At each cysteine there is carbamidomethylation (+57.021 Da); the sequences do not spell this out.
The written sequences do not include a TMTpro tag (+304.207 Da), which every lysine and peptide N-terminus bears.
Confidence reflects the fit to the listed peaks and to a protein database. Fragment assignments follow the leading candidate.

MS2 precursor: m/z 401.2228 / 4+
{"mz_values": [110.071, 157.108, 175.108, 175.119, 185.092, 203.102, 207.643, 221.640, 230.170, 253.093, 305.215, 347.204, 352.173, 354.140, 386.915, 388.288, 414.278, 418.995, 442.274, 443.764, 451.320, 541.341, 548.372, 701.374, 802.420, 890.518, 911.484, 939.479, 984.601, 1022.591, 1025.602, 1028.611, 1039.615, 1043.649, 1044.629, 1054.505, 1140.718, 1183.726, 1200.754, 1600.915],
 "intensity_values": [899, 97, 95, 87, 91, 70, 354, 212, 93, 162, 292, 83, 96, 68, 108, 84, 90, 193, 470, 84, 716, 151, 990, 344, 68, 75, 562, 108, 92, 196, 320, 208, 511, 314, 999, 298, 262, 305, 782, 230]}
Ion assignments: 451.320 -> y1, 548.372 -> y2, 442.274 -> b1, 221.640 -> b1^2+, 541.341 -> b2, 701.374 -> b3, 802.420 -> b4, 939.479 -> b5, 1054.505 -> b6, 352.173 -> b6^3+, 414.278 -> a1, 911.484 -> a5, 354.140 -> internal-THD, 110.071 -> immonium H, 305.215 -> tag ion
First choice: HVCTHDPK (secure, 99%)
Modifications: only the fixed ones
Monoisotopic mass: 1600.8641 Da
Precursor mass error: -1.2 ppm
Cleavages seen: 7 of 7
Observed mass: 1600.862 Da

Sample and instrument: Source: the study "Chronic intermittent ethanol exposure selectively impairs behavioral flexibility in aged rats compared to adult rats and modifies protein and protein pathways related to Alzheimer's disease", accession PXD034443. Organism of origin: Rattus norvegicus. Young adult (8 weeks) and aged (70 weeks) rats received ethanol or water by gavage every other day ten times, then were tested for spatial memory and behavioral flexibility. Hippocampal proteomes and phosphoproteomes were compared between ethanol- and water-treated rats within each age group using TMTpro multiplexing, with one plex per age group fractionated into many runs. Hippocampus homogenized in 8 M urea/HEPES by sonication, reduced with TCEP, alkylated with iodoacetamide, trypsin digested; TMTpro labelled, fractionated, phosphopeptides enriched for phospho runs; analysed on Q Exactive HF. Sample conditions: material: hippocampus; time: young adult (8 weeks old at start); tmt mix: ethanol gavage and water gavage rats; fraction: 24. Proteolytic enzyme: trypsin. What were the spectra measured on? Q Exactive HF.